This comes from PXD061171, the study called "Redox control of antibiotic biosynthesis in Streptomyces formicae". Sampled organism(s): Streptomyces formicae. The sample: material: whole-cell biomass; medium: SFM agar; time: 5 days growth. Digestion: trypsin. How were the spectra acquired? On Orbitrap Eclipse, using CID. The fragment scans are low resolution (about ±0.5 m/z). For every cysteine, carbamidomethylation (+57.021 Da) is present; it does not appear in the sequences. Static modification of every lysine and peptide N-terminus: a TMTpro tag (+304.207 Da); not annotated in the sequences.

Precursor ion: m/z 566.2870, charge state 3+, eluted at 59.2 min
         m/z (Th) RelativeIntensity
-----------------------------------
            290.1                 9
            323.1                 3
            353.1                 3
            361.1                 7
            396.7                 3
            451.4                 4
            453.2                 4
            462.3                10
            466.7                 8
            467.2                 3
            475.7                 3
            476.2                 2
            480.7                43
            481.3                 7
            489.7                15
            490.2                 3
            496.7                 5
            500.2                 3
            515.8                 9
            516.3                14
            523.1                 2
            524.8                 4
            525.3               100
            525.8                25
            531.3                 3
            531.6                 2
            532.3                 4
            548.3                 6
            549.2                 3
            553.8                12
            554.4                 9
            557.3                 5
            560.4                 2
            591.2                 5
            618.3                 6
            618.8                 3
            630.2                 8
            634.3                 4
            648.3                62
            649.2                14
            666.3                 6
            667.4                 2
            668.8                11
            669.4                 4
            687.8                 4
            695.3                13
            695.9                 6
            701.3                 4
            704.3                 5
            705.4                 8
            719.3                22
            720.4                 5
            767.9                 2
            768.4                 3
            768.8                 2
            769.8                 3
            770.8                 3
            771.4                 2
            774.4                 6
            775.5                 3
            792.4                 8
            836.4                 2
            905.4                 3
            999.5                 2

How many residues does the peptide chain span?
It contains 13 residues.

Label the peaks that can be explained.
y2 (290.1), y3 (361.1), y4 (462.3), y5 (591.2), y6 (648.3), y7 (719.3), y8 (905.4), y8^2+ (453.2), y9^2+ (496.7), y10^2+ (532.3), b3 (634.3), b4 (705.4), b5 (792.4), b6^2+ (489.7), b7^2+ (525.3), b8^2+ (553.8), b9^2+ (618.3), b10^2+ (668.8), b11^2+ (704.3), y6-18 (630.2), b5-18 (774.4), b6-18^2+ (480.7), b7-18^2+ (516.3), b11-18^2+ (695.3), y6 M+1 (649.2), y7 M+1 (720.4), b5-18 M+1 (775.5)

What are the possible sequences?
ETVASWAGETADR 0.99

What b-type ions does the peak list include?
b3, b4, b5, b6, b7, b8, b9, b10 and b11.

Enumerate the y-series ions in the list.
y2, y3, y4, y5, y6, y7, y8, y9 and y10.

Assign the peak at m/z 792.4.
The ion observed at m/z 792.4 is b5. It represents the first 5 residues (ETVAS), charge 1+.

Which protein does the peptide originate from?
DeoR-family transcriptional regulator (KY5_1439c, A0A291Q4N6), residues 241 to 253.